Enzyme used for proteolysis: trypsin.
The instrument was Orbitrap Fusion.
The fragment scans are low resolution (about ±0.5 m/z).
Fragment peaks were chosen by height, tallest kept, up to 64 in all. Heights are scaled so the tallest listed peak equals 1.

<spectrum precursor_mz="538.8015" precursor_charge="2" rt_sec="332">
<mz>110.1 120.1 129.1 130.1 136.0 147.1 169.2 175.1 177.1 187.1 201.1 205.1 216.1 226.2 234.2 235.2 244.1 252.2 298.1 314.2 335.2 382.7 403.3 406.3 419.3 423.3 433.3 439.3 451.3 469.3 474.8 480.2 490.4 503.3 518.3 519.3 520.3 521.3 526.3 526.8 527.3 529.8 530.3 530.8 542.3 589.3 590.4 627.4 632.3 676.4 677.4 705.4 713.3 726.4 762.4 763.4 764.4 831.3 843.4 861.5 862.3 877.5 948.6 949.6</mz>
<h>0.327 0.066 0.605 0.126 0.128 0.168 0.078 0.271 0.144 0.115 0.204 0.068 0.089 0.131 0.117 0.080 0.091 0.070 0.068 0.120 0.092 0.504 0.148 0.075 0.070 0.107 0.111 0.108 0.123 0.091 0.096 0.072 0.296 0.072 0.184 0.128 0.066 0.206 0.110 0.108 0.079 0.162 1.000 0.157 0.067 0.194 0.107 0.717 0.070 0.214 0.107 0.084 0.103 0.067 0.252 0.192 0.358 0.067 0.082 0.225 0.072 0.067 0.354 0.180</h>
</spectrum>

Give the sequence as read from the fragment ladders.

The precursor at m/z 538.8015 with charge 2+ has a neutral mass of 1075.588 Da.

y series, C-terminal residue first, counted from water plus a proton (19.018):
y1 147.1: +128.1 = K/Q
y2 234.2: +87.1 = S
y3 335.2: +101.0 = T
y4 406.3: +71.1 = A
y5 519.3: +113.0 = L/I
y7 762.4: +243.1 = possibly D + K/Q, or E + N, or G + W, or R + S
y8 861.5: +99.1 = V
y9 948.6: +87.1 = S
Remaining mass between the last y ion and MH+: 128.0 = K/Q

b series, N-terminal residue first, counted from a proton (1.007):
b2 216.1: +215.1 = possibly K/Q + S, or N + T
b ion 843.4: +627.3 = a gap of unknown composition
Last b ion to whole peptide (MH+, less water): 215.2 = possibly K/Q + S, or N + T

These singly charged ions give only part of the sequence: (K/Q)SV<243.1>LATS(K/Q). Mass does not tell L from I, so L stands for either.

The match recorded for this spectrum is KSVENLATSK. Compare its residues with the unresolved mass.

243.1: EN, 243.086 by calculation
Calculated mass 1075.587 Da; observed 1075.588 Da.

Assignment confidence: 99%
Peaks accounted for: y1 = 147.1; y2 = 234.2; y3 = 335.2; y4 = 406.3; y5 = 519.3; y7 = 762.4; y8 = 861.5; y9 = 948.6; y9(2+) = 474.8; b2 = 216.1; b8 = 843.4; y1-H2O = 129.1; b3-NH3 = 298.1; p-H2O(2+) = 529.8; y9 iso1 = 949.6